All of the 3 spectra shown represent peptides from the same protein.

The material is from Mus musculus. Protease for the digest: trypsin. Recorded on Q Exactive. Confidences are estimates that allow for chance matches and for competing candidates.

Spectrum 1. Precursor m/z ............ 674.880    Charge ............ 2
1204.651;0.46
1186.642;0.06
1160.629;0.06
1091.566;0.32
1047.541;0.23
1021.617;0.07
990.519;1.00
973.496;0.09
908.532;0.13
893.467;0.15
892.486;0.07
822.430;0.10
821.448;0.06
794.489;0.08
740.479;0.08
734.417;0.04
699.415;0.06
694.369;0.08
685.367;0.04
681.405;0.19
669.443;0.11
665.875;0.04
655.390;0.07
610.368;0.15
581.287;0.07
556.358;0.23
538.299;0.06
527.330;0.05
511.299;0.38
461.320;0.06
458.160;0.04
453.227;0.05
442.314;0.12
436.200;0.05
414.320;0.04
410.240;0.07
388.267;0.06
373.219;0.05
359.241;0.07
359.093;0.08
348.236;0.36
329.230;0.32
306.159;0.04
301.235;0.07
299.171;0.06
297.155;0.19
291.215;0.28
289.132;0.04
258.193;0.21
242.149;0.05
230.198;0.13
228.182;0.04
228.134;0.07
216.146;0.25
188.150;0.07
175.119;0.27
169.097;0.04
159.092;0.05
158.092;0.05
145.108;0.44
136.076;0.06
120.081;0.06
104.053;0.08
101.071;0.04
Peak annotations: Q immonium at 101.071 | M immonium at 104.053 | F immonium at 120.081 | whole tag at 145.108 | y1-NH3 at 158.092 | y1 at 175.119 | a1 at 230.198 | b1 at 258.193 | y2-NH3 at 289.132 | int(PAQ) at 297.155 | y2 at 306.159 | b2 at 359.241 | int(PAQL) at 410.240 | y3-NH3 at 436.200 | y3 at 453.227 | b4 at 527.330 | int(PAQLQ) at 538.299 | y4 at 581.287 | b5 at 655.390 | p-H2O^2 at 665.875 | int(PAQLQF) at 685.367 | y5 at 694.369 | y6 at 822.430 | y7 at 893.467 | y8-NH3 at 973.496 | y8 at 990.519 | y9 at 1091.566
Likeliest peptide: [+144.1021]-LTPAQLQFMR
ID confidence: 0.99

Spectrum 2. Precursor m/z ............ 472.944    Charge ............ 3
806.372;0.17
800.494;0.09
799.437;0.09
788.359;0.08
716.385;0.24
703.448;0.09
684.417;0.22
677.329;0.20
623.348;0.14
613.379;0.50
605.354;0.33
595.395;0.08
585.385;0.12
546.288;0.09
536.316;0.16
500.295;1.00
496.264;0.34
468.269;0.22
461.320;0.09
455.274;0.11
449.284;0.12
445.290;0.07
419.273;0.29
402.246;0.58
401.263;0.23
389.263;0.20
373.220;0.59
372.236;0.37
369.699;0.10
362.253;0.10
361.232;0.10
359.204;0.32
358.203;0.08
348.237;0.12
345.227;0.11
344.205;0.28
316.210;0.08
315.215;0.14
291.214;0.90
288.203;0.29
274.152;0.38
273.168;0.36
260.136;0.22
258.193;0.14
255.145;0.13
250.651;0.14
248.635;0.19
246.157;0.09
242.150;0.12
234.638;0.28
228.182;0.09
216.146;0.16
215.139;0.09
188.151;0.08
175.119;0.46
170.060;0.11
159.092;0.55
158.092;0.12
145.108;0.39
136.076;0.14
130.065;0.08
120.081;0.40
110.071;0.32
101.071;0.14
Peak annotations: Q immonium at 101.071 | whole tag at 145.108 | W immonium at 159.092 | b1 at 273.168 | y1 at 291.214 | b2 at 372.236 | y2-H2O at 401.263 | y2-NH3 at 402.246 | y2 at 419.273 | b3 at 500.295 | a4 at 585.385 | y3 at 605.354 | b4 at 613.379 | b5 at 684.417 | y4-NH3 at 716.385
Likeliest peptide: [+144.1021]-QVQLAQWQK[+144.1021]
ID confidence: 0.99

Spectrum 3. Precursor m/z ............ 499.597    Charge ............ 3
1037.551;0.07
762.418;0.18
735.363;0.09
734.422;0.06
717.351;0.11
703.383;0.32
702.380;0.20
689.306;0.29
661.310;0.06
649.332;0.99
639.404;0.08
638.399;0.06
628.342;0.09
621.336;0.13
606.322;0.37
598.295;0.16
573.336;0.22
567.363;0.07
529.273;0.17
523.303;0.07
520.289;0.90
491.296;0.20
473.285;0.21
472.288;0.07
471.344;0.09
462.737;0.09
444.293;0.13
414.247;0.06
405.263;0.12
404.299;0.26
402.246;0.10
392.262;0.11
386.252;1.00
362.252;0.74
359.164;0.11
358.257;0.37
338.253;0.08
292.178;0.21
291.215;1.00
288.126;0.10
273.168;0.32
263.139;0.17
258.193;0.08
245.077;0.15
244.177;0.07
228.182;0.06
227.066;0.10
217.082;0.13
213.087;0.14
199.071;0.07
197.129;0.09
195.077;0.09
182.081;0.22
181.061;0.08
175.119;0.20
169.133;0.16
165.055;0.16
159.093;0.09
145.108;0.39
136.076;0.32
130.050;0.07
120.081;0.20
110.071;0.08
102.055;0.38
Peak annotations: E immonium at 102.055 | F immonium at 120.081 | whole tag at 145.108 | y1 at 291.215 | b1 at 292.178 | y2 at 362.252 | b2 at 405.263 | y3-H2O at 473.285 | y3 at 491.296 | b3 at 520.289 | y4 at 606.322 | a4 at 621.336 | b4 at 649.332 | y5-H2O at 717.351 | a5 at 734.422 | y5 at 735.363 | b5 at 762.418
Likeliest peptide: [+144.1021]-FLDELEDEAK[+144.1021]
ID confidence: 0.99

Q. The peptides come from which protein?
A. Cytochrome c oxidase assembly factor 3 homolog, mitochondrial (Coa3, Q9D2R6).

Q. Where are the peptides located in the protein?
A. LTPAQLQFMR (30-39), QVQLAQWQK (40-48), FLDELEDEAK (84-93).

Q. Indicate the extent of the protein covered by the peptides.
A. Coverage = 29/108 residues = 27%.